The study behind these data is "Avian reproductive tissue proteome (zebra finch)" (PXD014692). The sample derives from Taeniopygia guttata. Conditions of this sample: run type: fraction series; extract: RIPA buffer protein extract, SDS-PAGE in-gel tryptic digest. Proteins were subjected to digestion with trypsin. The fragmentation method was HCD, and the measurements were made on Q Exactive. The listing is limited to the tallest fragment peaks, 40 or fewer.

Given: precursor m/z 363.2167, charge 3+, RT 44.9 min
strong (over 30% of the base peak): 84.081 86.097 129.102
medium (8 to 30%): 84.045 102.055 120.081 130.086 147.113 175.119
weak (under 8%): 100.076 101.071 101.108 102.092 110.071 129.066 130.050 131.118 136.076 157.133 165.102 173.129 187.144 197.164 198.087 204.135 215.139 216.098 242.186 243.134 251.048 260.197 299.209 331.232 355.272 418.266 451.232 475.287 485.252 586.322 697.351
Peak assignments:
- 147.11: y1+
- 260.20: y2+
- 331.23: y3+
- 418.27: y4+
- 475.29: y5+
- 242.19: b2+
- 355.27: b3+
- 129.10: y1-H2O+
- 130.09: y1-NH3+
- 586.32: y6-H2O+
- 198.09: internal GSA-H2O
- 215.14: internal LE-CO
- 216.10: internal GSA
- 243.13: internal LE
- 84.05: immonium E-H2O
- 84.08: immonium K-NH3
- 86.10: immonium L/I
- 101.11: immonium K
- 102.06: immonium E
Peptide: LKLEEGSALK
Assignment confidence: 99%
Formula: C48H86N12O16; Calculated monoisotopic mass: 1086.6285 Da; Precursor error: -0.2 ppm; Explained intensity: 79%; Cleavages seen: 7 of 9; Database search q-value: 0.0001; Precursor neutral mass: 1086.628 Da; Stretches of unproven order: L1-K2